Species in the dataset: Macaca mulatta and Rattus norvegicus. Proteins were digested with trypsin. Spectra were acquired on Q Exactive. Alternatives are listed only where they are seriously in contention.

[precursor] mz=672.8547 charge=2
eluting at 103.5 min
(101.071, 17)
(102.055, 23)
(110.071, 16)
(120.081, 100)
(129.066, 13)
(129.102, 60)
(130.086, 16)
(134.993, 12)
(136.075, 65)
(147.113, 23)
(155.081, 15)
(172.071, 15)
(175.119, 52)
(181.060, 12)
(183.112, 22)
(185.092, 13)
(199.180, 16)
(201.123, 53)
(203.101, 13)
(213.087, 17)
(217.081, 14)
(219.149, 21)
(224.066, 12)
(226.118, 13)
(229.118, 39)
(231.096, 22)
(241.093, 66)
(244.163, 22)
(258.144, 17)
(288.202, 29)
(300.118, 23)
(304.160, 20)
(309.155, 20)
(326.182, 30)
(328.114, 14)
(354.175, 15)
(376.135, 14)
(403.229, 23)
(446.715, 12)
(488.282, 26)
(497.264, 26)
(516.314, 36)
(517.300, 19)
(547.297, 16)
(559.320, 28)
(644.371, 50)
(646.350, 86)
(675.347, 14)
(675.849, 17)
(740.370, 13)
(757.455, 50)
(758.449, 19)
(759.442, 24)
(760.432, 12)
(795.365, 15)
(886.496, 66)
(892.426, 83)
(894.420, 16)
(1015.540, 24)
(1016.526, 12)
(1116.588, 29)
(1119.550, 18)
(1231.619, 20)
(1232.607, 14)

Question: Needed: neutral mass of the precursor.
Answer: 1343.695 Da, found by subtracting 1.00728 from the m/z and multiplying the difference by 2.

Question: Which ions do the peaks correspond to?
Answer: y1 +R at 175.119, y2 +E at 304.160, y3 +V at 403.229, y4 +L at 516.314, y5 +Q at 644.371, y6 +L at 757.455, y7 +E at 886.496, y8 +E at 1015.540, y9 +T at 1116.588, y10 +D at 1231.619, b2 +LD at 229.118, a2 at 201.123, imm Q at 101.071, imm E at 102.055

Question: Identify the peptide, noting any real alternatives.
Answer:
1) LDTEELQLVER	99%

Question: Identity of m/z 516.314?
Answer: m/z 516.314 = y4; the last 4 residues (LVER), charge 1+.

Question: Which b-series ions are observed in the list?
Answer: b2.